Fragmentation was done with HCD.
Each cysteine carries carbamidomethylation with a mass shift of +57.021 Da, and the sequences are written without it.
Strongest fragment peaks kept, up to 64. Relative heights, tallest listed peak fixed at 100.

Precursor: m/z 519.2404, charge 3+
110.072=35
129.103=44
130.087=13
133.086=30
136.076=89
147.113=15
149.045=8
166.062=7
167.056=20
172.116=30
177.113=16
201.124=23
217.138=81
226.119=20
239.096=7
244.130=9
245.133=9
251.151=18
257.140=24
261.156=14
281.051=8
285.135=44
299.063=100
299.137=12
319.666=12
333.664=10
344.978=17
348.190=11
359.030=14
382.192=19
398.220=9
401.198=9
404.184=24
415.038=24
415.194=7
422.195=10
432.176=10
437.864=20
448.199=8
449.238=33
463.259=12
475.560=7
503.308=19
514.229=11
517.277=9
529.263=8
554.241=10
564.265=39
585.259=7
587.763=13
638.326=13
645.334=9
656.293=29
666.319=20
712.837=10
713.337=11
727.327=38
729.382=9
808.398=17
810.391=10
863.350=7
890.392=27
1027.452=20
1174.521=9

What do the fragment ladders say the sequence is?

The neutral mass calculated from the precursor m/z 519.2404 and charge 3+ is 1554.699 Da.

y-ion ladder, read starting at the C-terminus, from H2O plus a proton (19.018):
y1 147.113: +128.095 = K
y2 261.156: +114.043 = N
y3 348.190: +87.034 = S
y4 449.238: +101.048 = T
y5 564.265: +115.027 = D
y6 727.327: +163.062 = Y
y7 890.392: +163.065 = Y
y8 1027.452: +137.060 = H
y9 1174.521: +147.069 = F
MH+ exceeds the last y ion by 381.19, corresponding to an unassigned stretch

Series: b; read from: N-terminus; start: a proton (1.007):
b2 245.133: +244.126 = a gap that fits F + P, or L/I + M (order open)
b3 382.192: +137.059 = H
b4 529.263: +147.071 = F
b5 666.319: +137.056 = H

Combined: (244.126 Da)HFHYYDTSNK. These steps give only the mass of each gap.

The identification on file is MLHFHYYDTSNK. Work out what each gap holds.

244.126 = ML (calculated 244.125)
Whole peptide: calculated 1554.693 Da, measured 1554.699.

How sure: 0.99
Interpreted peaks: {"136.08": "Y immonium", "217.14": "a2", "285.14": "int. HF", "129.10": "y1-H2O", "564.27": "y5", "727.33": "y6", "110.07": "H immonium", "449.24": "y4", "656.29": "y10^2", "890.39": "y7", "257.14": "int. HF-CO", "1027.45": "y8", "437.86": "y10^3", "666.32": "b5", "382.19": "b3", "251.15": "int. LH", "147.11": "y1", "261.16": "y2", "130.09": "y1-NH3", "587.76": "y9^2", "638.33": "a5", "713.34": "y11^2 13C", "348.19": "y3", "514.23": "y8^2", "712.84": "y11^2", "422.20": "int. HFH", "554.24": "b8^2", "333.66": "b5^2", "398.22": "int. LHF", "245.13": "b2", "1174.52": "y9", "244.13": "y2-NH3", "448.20": "int. FHY", "529.26": "b4", "585.26": "int. HFHY", "415.19": "b6^2", "475.56": "y11^3"}